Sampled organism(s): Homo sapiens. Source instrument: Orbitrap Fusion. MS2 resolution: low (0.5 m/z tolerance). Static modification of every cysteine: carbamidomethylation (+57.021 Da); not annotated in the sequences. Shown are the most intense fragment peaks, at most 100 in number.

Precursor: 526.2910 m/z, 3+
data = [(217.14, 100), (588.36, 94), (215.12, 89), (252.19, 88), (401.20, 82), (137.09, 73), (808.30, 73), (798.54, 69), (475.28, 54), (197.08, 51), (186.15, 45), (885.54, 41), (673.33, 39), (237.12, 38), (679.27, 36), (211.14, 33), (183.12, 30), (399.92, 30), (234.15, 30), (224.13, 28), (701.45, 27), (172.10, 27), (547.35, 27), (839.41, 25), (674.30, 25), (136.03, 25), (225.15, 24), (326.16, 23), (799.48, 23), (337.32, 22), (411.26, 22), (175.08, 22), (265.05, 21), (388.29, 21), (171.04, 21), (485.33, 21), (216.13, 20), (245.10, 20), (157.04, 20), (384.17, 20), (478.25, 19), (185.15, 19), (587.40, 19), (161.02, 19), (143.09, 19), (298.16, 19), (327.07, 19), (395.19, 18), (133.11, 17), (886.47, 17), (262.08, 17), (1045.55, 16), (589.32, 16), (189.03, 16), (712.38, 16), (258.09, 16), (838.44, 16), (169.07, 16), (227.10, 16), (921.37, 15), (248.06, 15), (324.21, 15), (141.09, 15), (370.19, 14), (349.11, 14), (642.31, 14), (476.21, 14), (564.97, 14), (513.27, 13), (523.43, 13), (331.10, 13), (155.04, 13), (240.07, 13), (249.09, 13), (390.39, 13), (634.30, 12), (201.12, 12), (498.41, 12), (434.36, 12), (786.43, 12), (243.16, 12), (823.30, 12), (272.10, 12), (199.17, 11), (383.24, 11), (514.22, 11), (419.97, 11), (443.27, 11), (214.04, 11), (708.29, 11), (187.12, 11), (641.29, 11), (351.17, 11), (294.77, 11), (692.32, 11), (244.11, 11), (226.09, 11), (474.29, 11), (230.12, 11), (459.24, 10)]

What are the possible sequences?
ELTSTCSPIISK[+8.0142]PK[+8.0142], 99%

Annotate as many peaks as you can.
137.09 is y1-H2O+ | 155.04 is y1+ | 215.12 is a2+ | 234.15 is y2-H2O+ | 243.16 is b2+ | 252.19 is y2+ | 326.16 is b3-H2O+ | 388.29 is y3+ | 390.39 is b7++ | 399.92 is y7++ | 443.27 is y8++ | 475.28 is y4+ | 476.21 is y4+ iso1 | 523.43 is y9++ | 588.36 is y5+ | 589.32 is y5+ iso1 | 692.32 is b6+ | 701.45 is y6+ | 798.54 is y7+ | 799.48 is y7+ iso1 | 885.54 is y8+ | 886.47 is y8+ iso1 | 1045.55 is y9+

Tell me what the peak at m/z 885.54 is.
m/z 885.54 = y8+; the last 8 residues (SPIISKPK), charge 1+.

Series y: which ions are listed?
y1, y2, y3, y4, y5, y6, y7, y8 and y9.

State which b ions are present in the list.
b2, b6 and b7.